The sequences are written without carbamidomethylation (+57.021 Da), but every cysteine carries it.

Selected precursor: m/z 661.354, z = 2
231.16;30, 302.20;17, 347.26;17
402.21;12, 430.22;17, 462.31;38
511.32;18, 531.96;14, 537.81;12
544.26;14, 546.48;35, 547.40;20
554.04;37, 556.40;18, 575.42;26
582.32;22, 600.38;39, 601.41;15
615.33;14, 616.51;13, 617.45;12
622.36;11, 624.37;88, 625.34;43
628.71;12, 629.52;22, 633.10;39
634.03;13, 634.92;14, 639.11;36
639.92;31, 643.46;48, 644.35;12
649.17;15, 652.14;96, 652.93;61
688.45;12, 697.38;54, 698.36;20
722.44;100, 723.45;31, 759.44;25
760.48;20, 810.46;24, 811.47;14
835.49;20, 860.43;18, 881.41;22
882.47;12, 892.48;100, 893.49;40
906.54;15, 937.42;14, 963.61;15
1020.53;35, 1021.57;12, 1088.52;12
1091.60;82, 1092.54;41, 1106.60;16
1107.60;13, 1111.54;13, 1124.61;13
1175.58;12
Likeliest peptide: TEAQGIFIDLSK
Estimated probability: 0.99
Alternative assignments: none
Elemental formula: C59H96N14O20 | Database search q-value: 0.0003 | Observed mass: 1320.693 Da
Ions assigned:
| m/z | ion |
|---|---|
| 231.16 | b2 |
| 302.20 | b3 |
| 347.26 | y3 |
| 402.21 | a4 |
| 430.22 | b4 |
| 462.31 | y4 |
| 546.48 | y10(2+) |
| 575.42 | y5 |
| 582.32 | b6-H2O |
| 600.38 | b6 |
| 601.41 | b6 iso1 |
| 652.14 | parent-H2O(2+) |
| 722.44 | y6 |
| 723.45 | y6 iso1 |
| 835.49 | y7 |
| 860.43 | b8 |
| 892.48 | y8 |
| 893.49 | y8 iso1 |
| 1020.53 | y9 |
| 1021.57 | y9 iso1 |
| 1088.52 | b10 |
| 1091.60 | y10 |
| 1092.54 | y10 iso1 |
| 1175.58 | b11 |

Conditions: Sample conditions: run type: standard; material: synthetic tryptic peptide pool. Fragmentation was carried out by CID, with Orbitrap Fusion ETD as the instrument. Fragment m/z values are accurate only to about 0.5. The sample consists of synthetic peptides.